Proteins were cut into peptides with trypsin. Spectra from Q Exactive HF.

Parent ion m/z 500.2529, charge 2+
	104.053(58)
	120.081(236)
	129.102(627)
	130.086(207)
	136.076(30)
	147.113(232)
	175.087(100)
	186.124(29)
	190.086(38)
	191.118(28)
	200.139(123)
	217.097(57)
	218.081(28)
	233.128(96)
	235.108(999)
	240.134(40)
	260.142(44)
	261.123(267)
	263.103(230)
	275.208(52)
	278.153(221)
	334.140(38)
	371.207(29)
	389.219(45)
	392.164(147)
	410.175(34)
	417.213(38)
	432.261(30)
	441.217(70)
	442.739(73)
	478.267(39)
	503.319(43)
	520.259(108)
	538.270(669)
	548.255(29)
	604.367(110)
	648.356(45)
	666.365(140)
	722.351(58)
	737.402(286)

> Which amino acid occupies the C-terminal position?
Lysine [K].

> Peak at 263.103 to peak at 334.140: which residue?
Subtraction gives 71.037, which matches the residue mass of alanine (A) (71.037).

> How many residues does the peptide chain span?
Length: 8 residues.

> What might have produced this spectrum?
1. DFAKPYMK, 99%

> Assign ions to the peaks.
147.113 y1 +K, 278.153 y2 +M, 441.217 y3 +Y, 538.270 y4 +P, 666.365 y5 +K, 737.402 y6 +A, 442.739 y7(2+) +F, 263.103 b2 +DF, 334.140 b3 +A, 722.351 b6 +KPY, 129.102 y1-H2O, 130.086 y1-NH3, 260.142 y2-H2O, 261.123 y2-NH3, 520.259 y4-H2O, 235.108 a2, 200.139 int AK, 389.219 int KPY, 392.164 int PYM, 104.053 immonium M, 120.081 immonium F, 136.076 immonium Y

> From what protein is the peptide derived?
ABC transporter, substrate-binding protein, family 3 (HCCG_01726, A0ABN0BE91), residues 132 to 139 (shared; other genes: 1).

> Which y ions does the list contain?
y1, y2, y3, y4, y5, y6 and y7.

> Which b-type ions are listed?
b2, b3 and b6.